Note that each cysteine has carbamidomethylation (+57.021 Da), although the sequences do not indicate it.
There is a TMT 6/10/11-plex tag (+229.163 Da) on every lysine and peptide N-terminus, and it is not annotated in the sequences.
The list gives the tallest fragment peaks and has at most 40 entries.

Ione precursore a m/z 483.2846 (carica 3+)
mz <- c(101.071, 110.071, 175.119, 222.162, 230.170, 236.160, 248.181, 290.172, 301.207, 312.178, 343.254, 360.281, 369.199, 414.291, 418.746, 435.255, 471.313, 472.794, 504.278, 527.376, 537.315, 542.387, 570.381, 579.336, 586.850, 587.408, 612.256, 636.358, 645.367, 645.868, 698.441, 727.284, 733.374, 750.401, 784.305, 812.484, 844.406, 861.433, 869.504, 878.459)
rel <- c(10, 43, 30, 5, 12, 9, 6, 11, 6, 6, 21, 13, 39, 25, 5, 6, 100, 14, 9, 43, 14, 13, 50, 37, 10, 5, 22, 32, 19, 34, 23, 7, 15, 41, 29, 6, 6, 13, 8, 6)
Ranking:
1. LQVQNGPIGHR (99%)
Modifications: only the fixed ones | Formula: C60[13C]4H107N20[15N]O17 | Calculated monoisotopic mass: 1446.8258 Da | Share of listed intensity explained: 64% | Backbone bonds with an ion: 9 of 10 | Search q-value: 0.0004 | Protein: Synaptojanin-2-binding protein (SYNJ2BP, P57105) | Protein's organism: Homo sapiens | Precursor neutral mass: 1446.832 Da
Peaks accounted for: [(101.07, "immonium Q"), (110.07, "immonium H"), (175.12, "y1"), (230.17, "intact tag"), (290.17, "y5++"), (312.18, "y2"), (343.25, "b1"), (369.20, "y3"), (471.31, "b2"), (542.39, "a3"), (570.38, "b3"), (579.34, "y5"), (636.36, "y6"), (698.44, "b4"), (733.37, "y7-NH3"), (750.40, "y7"), (812.48, "b5"), (861.43, "y8-NH3"), (869.50, "b6"), (878.46, "y8")]

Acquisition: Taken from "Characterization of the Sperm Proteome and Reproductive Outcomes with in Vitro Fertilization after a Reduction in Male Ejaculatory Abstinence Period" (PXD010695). The sample comes from Homo sapiens. Recorded for this sample: material: sperm from semen; clinical group: normal. Digestion of the proteins employed trypsin. Data were collected with HCD fragmentation on Orbitrap Fusion.